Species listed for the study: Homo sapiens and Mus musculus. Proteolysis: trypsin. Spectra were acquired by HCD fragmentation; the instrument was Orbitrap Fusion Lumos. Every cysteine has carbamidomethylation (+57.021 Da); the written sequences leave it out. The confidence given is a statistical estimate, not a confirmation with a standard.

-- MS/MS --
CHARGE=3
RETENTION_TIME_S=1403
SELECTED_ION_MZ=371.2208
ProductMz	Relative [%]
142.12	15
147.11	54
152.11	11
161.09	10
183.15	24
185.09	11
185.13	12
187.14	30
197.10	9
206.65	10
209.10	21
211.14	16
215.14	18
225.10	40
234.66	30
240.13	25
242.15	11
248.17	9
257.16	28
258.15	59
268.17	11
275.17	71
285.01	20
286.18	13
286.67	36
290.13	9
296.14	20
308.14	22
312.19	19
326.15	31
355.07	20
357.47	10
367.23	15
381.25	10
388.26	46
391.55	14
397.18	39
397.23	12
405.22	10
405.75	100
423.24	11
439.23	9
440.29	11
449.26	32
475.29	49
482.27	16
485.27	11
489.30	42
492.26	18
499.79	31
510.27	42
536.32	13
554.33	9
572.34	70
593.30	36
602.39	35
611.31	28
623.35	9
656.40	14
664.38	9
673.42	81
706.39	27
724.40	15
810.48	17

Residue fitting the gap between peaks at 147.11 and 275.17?
Between the peaks lies a gap of 128.06, matching glutamine (Q), for which the residue mass is 128.06.

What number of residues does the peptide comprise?
10 amino acid residues.

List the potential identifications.
1) LTSHAITLQK - confident

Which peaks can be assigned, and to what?
m/z 147.11: y1
m/z 185.13: internal AI
m/z 187.14: a2
m/z 197.10: internal SH-28
m/z 209.10: internal HA
m/z 215.14: b2
m/z 225.10: internal SH
m/z 242.15: internal LQ
m/z 257.16: y2-18
m/z 258.15: y2-17
m/z 268.17: internal AIT-18
m/z 275.17: y2
m/z 286.18: internal AIT
m/z 296.14: internal SHA
m/z 308.14: internal TSH-18
m/z 326.15: internal TSH
m/z 388.26: y3
m/z 397.18: internal TSHA
m/z 397.23: y7-17^2
m/z 405.75: y7^2
m/z 423.24: internal HAIT
m/z 439.23: b4
m/z 449.26: y8^2
m/z 482.27: a5
m/z 489.30: y4
m/z 492.26: b5-18
m/z 499.79: y9^2
m/z 510.27: b5
m/z 602.39: y5
m/z 623.35: b6
m/z 656.40: y6-17
m/z 673.42: y6
m/z 706.39: b7-18
m/z 724.40: b7
m/z 810.48: y7